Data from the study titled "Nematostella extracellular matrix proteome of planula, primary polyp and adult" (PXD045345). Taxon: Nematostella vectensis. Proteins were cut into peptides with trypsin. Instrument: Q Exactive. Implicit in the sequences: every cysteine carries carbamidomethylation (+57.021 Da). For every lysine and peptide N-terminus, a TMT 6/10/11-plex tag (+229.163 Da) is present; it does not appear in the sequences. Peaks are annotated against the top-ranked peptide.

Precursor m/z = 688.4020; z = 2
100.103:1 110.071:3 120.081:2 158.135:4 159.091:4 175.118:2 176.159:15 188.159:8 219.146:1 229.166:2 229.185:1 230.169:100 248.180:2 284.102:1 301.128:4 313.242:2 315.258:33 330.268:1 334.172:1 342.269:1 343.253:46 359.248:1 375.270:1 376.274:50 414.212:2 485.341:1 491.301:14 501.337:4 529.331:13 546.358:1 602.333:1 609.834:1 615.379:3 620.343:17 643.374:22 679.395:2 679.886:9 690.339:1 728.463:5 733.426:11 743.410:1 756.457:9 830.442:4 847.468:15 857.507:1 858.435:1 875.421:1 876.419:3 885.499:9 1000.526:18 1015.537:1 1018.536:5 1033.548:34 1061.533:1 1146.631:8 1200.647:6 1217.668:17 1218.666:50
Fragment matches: [(376.274, "y1"), (491.301, "y2"), (620.343, "y3"), (733.426, "y4"), (847.468, "y5"), (1033.548, "y6"), (343.253, "b1"), (529.331, "b2"), (643.374, "b3"), (756.457, "b4"), (885.499, "b5"), (1000.526, "b6"), (359.248, "y1-NH3"), (602.333, "y3-H2O"), (830.442, "y5-NH3"), (1015.537, "y6-H2O"), (315.258, "a1"), (501.337, "a2"), (615.379, "a3"), (728.463, "a4"), (857.507, "a5"), (679.395, "prec-H2O++"), (679.886, "prec-NH3++"), (301.128, "int. WN"), (414.212, "int. WNI"), (159.091, "immonium W"), (230.169, "cleaved tag")]
Likeliest peptide: IWNIEDK (secure)
Formula: C58[13C]8H104N12[15N]2O17
Precursor error: -1.3 ppm
Intensity explained: 75%
Protein match: Actin-interacting protein 1 (NEMVEDRAFT_v1g164461, A7RZB4)
Stretches of unproven order: none